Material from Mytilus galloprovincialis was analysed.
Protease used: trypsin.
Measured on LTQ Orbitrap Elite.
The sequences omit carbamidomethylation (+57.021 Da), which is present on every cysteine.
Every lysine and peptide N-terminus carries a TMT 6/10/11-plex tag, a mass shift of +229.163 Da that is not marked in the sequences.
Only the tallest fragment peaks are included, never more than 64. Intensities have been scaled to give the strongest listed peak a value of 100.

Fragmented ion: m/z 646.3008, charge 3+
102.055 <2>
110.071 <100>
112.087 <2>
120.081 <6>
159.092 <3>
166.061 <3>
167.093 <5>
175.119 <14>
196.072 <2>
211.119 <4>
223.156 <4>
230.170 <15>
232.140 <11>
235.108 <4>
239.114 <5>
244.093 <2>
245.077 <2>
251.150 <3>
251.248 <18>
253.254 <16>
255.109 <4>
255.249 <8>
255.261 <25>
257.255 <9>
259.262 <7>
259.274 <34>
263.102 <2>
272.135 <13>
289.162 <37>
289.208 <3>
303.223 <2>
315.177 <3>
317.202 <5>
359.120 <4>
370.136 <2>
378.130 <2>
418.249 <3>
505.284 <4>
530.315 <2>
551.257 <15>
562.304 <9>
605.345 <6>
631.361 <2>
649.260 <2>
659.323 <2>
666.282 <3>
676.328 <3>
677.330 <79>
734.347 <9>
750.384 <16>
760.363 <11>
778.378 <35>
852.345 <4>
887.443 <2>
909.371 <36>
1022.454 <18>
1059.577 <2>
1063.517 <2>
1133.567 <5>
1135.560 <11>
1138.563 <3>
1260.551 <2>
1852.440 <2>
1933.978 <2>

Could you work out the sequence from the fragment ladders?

Precursor m/z 646.3008, charge 3+, neutral mass 1935.881 Da.

y series, reading in from the C-terminus, initial value water plus a proton (19.018):
y1 175.119: +156.101 = R
y2 289.162: +114.043 = N
y4 551.257: +262.095 = possibly D + F, or M + M
y5 666.282: +115.025 = D
y 852.345: +186.063 = possibly W, or A + D, or E + G
y 909.371: +57.026 = G
y 1022.454: +113.083 = L/I
y 1260.551: +238.097 = possibly H + T
Remainder from the last y ion to MH+: 676.34 = an unread stretch

From the N-terminus, the b series, with one proton (1.007) as its origin:
b1 317.202: +316.195 = S with the terminal +229.16
b2 418.249: +101.047 = T
b3 505.284: +87.035 = S
b4 562.304: +57.020 = G
b5 677.330: +115.026 = D
b6 778.378: +101.048 = T

Between the cleavages of b 778.378 and y 1022.454, by the precursor mass: 137.06 = H

Sequence with mass gaps: STSGDTHLG[gap 186.063]D[gap 262.095]NR. I and L are not distinguished.

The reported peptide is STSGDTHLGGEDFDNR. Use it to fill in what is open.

Gap 186.063 -> GE (186.064)
Gap 262.095 -> FD (262.095)
The peptide's calculated mass is 1935.876 Da.

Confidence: 0.99
Explained peaks:
175.119 → y1
289.162 → y2
551.257 → y4
666.282 → y5
852.345 → y7
909.371 → y8
1022.454 → y9
1260.551 → y11
317.202 → b1
418.249 → b2
505.284 → b3
562.304 → b4
677.330 → b5
778.378 → b6
272.135 → y2-NH3
649.260 → y5-NH3
659.323 → b5-H2O
760.363 → b6-H2O
289.208 → a1
750.384 → a6
211.119 → int(TH-CO)
223.156 → int(HL-CO)
235.108 → int(DF-CO)
239.114 → int(TH)
244.093 → int(GGE)
245.077 → int(ED)
251.150 → int(HL)
263.102 → int(DF)
359.120 → int(GGED)
378.130 → int(DFD)
102.055 → imm E
110.071 → imm H
112.087 → imm R-NH3
120.081 → imm F
230.170 → whole tag